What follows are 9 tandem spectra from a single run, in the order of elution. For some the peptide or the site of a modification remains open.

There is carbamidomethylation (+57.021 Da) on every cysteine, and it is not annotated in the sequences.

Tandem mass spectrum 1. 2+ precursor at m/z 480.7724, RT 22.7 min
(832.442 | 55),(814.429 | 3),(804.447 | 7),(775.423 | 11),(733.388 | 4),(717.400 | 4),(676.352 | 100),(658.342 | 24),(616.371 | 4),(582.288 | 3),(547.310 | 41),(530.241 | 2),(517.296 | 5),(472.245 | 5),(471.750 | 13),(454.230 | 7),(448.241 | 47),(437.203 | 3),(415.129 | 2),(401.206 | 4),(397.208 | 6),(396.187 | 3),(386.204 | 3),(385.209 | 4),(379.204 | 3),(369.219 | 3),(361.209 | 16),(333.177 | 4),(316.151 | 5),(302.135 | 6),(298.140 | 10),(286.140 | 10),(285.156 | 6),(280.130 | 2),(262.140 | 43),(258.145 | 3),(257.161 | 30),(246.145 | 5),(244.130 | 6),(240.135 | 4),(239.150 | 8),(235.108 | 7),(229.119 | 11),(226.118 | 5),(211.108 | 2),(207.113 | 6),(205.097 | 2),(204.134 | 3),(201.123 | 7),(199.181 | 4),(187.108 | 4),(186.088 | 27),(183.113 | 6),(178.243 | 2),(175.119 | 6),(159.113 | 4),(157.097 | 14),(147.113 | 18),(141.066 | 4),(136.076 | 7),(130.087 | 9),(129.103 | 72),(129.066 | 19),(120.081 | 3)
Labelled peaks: 129.103 is a2 | 130.087 is y1-NH3 | 147.113 is y1 | 157.097 is b2 | 226.118 is b3-H2O | 244.130 is b3 | 517.296 is y5 | 616.371 is y6 | 804.447 is y8 | 814.429 is b9
Call: GVSTVAQ(+0.98)AVK (0.60)

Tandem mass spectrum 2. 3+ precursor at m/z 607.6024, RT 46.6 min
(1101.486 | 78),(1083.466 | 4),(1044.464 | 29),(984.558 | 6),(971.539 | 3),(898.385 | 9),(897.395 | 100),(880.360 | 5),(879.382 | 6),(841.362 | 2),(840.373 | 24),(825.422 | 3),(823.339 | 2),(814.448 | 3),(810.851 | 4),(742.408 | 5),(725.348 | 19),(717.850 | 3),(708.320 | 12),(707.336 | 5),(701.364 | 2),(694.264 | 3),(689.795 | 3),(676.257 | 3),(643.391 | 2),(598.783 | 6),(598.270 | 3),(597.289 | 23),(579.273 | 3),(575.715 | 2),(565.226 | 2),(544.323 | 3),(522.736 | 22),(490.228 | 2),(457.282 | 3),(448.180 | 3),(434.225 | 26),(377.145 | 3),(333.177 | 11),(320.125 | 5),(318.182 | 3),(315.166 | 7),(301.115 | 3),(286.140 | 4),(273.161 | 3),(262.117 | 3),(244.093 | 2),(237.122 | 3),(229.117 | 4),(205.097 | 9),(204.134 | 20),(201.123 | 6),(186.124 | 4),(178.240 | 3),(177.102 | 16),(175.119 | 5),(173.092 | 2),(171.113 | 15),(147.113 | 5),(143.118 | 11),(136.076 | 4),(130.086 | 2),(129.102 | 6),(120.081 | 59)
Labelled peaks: 173.092 is a2 | 175.119 is y1 | 544.323 is y5 | 643.391 is y6 | 689.795 is y13^2+ | 810.851 is y15^2+
Call: AELEGEMGDAHVGLQAR + a calcium ion in place of two protons (+37.947 Da) (site open) (0.40)

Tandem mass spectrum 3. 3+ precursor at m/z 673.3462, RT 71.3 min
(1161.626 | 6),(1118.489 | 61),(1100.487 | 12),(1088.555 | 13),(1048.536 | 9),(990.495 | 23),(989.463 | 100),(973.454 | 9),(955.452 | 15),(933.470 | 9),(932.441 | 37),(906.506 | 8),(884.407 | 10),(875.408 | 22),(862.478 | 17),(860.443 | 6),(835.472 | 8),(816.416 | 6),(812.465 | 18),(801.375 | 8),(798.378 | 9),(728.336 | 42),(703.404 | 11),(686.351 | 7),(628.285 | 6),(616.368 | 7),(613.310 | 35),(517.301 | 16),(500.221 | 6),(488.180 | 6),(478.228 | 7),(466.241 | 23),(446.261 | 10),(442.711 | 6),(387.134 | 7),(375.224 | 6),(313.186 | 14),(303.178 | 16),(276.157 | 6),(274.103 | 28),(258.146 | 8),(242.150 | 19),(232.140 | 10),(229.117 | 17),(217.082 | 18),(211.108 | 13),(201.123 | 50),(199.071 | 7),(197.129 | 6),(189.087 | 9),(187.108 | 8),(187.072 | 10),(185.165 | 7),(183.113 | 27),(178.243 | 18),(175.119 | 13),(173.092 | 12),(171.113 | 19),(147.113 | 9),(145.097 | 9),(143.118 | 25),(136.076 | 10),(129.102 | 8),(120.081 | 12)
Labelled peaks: 129.102 is y1-H2O | 143.118 is a2 | 147.113 is y1 | 171.113 is b2 | 242.150 is b3 | 258.146 is y2-H2O | 276.157 is y2 | 313.186 is b4 | 375.224 is y3 | 446.261 is y4 | 517.301 is y5 | 616.368 is y6 | 703.404 is y7 | 798.378 is b9-H2O | 1088.555 is y12
Call: AVAAVDGMTIVGGGDSVAAVEK via the M+1 peak (0.99)

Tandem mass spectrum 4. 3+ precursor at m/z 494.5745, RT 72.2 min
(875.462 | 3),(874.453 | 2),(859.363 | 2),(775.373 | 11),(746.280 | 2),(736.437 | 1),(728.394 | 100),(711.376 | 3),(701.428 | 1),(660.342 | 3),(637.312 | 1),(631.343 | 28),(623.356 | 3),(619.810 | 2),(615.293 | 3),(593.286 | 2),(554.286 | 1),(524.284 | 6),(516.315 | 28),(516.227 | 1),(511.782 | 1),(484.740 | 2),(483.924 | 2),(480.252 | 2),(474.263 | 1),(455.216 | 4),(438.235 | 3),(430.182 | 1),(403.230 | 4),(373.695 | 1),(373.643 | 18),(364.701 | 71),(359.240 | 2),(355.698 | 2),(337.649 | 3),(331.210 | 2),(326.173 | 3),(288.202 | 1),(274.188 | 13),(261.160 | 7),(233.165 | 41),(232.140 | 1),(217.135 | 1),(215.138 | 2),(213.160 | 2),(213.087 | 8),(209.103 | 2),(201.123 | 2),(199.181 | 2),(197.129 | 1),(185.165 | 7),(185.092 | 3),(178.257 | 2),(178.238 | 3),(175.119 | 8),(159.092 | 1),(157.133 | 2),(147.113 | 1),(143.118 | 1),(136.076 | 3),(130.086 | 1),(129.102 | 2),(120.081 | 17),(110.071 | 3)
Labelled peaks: 110.071 is immonium H | 120.081 is immonium F | 175.119 is y1 | 209.103 is b2 | 373.643 is b7^2+ | 430.182 is b8^2+ | 524.284 is y4 | 623.356 is y5 | 637.312 is y11^2+ | 736.437 is y6 | 746.280 is b7 | 859.363 is b8
Call: AHAALEDIVTTFR and a calcium ion in place of two protons (+37.947 Da), position not fixed by the fragments (0.35)

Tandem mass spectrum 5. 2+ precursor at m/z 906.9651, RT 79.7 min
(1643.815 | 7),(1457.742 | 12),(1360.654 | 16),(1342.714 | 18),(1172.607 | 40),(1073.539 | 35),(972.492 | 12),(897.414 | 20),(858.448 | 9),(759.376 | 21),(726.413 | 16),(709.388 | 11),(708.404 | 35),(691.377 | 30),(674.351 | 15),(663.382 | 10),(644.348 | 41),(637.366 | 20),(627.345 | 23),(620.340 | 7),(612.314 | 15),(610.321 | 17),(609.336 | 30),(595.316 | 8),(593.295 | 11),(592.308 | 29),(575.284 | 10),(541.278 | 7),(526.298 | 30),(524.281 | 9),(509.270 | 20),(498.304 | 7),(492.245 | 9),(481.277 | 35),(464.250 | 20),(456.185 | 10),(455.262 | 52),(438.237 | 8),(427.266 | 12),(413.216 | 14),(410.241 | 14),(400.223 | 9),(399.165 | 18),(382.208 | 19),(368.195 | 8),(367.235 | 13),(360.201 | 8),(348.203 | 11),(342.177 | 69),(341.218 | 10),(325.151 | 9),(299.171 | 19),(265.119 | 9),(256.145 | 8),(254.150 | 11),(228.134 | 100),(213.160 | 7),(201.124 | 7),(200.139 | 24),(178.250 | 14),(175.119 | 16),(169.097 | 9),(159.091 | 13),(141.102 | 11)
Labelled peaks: no ion series assigned
Call: unassigned

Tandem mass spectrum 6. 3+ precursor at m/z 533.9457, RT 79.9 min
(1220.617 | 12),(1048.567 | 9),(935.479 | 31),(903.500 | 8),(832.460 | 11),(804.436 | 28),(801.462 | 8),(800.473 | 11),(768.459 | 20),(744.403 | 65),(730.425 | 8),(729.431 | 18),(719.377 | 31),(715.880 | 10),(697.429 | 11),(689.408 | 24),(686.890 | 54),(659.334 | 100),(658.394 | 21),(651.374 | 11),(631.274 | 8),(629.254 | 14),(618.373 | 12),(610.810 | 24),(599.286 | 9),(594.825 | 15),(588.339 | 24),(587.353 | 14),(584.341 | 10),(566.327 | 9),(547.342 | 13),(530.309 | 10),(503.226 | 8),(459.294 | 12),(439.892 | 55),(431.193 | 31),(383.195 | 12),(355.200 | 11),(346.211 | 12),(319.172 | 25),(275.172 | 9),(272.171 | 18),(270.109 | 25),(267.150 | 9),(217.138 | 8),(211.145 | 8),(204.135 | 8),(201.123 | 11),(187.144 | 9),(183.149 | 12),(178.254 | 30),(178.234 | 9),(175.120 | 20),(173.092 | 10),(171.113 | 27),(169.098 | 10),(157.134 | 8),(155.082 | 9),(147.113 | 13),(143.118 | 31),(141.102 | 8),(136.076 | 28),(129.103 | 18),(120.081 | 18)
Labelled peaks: 120.081 is immonium F | 129.103 is y1-H2O | 147.113 is y1 | 173.092 is a2 | 201.123 is y2-NH3 | 587.353 is y6 | 631.274 is b6 | 658.394 is y7 | 729.431 is y8 | 800.473 is y9
Call: EAPAFDPAAAAANLAAK via the M+1 peak (0.90)

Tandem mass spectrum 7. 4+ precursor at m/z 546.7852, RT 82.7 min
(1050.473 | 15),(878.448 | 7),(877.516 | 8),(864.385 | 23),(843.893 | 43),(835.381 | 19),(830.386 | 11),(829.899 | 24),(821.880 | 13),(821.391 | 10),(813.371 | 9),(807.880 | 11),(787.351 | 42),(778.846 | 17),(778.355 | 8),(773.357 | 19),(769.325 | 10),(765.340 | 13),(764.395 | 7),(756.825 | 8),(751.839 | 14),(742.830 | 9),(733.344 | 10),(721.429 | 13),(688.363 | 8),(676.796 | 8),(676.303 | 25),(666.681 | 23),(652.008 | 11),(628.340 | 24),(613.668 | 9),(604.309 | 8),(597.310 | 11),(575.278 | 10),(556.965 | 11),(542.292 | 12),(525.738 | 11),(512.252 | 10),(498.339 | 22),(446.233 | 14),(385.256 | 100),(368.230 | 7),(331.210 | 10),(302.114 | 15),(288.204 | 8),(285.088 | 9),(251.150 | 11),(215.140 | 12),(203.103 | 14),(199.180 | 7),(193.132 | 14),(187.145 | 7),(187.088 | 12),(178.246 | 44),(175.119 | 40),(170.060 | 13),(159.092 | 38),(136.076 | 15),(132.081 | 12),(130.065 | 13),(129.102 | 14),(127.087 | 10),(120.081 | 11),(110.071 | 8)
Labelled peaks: 159.092 is immonium W | 175.119 is y1 | 187.145 is internal-TL-CO | 193.132 is y3^2+ | 215.140 is internal-TL | 288.204 is y2 | 302.114 is b2 | 368.230 is y3-NH3 | 385.256 is y3 | 498.339 is y4 | 556.965 is y15^3+ | 628.340 is y17^3+ | 666.681 is y18^3+ | 742.830 is b13-H2O^2+ | 751.839 is b13^2+ | 778.355 is b14-H2O^2+ | 778.846 is b14-NH3^2+ | 787.351 is b14^2+ | 835.381 is b15-NH3^2+ | 843.893 is b15^2+
Call: WDTLPPAERPETAALLPLR with a calcium ion in place of two protons (+37.947 Da); the site is not settled (0.90)

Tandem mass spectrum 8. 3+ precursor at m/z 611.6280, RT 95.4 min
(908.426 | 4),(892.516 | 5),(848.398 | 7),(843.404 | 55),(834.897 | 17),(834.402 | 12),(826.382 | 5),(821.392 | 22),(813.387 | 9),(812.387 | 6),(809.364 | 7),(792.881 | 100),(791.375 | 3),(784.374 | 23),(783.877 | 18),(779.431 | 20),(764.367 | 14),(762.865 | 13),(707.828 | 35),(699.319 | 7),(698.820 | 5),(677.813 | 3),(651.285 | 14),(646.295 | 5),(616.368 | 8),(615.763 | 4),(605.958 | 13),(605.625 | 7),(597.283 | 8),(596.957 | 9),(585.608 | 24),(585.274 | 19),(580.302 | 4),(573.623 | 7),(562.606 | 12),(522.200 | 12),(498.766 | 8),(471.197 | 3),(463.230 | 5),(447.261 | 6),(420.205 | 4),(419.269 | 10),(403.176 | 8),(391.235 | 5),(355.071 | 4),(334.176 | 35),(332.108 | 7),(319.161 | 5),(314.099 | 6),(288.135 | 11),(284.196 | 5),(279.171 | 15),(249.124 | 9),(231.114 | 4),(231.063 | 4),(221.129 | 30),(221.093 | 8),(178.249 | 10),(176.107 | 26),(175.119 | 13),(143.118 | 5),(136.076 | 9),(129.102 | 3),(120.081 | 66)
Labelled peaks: no ion series assigned
Call: unassigned

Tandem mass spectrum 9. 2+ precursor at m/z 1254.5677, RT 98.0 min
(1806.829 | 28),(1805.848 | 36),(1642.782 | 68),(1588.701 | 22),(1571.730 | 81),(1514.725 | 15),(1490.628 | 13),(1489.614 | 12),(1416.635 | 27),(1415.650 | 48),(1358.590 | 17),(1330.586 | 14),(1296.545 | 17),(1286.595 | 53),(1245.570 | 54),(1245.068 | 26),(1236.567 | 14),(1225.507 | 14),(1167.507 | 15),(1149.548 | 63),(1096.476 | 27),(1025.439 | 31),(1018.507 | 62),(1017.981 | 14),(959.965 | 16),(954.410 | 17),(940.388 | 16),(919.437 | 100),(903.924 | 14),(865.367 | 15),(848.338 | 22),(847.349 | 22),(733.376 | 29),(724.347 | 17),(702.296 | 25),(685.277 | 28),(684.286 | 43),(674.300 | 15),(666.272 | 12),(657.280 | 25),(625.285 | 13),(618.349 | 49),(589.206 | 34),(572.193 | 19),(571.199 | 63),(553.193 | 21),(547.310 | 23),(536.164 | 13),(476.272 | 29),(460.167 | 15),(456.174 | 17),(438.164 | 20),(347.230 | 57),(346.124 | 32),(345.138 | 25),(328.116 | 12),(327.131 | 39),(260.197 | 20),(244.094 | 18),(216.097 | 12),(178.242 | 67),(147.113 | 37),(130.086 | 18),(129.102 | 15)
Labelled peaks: 129.102 is y1-H2O | 130.086 is y1-NH3 | 147.113 is y1 | 216.097 is a2 | 244.094 is b2 | 260.197 is y2 | 327.131 is b3-H2O | 328.116 is b3-NH3 | 345.138 is b3 | 346.124 is internal-TED | 347.230 is y3 | 456.174 is b4-H2O | 460.167 is internal-NTED | 476.272 is y4 | 547.310 is y5 | 571.199 is b5-H2O | 589.206 is b5 | 618.349 is y6 | 674.300 is a6 | 684.286 is b6-H2O | 685.277 is b6-NH3 | 702.296 is b6 | 733.376 is y7 | 847.349 is b7-H2O | 848.338 is b7-NH3 | 865.367 is b7 | 919.437 is y9 | 959.965 is y18^2+ | 1018.507 is y10 | 1149.548 is y11 | 1245.068 is p-H2O^2+ | 1245.570 is p-NH3^2+ | 1286.595 is y12 | 1330.586 is a12 | 1358.590 is b12 | 1415.650 is y13 | 1489.614 is b13 | 1490.628 is b13 13C | 1514.725 is y14 | 1571.730 is y15 | 1588.701 is b14 | 1642.782 is y16 | 1805.848 is y17
Call: ENTEDLYAGVEHMVGEDAAESIK via the M+1 peak (0.99)

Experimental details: Species of origin: Moorella thermoacetica ATCC 39073. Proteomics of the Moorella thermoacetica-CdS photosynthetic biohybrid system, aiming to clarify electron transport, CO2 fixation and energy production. Conditions of this sample: strain: ATCC 39073. Protease used: trypsin. MS/MS on Orbitrap Fusion Lumos, fragmentation by HCD.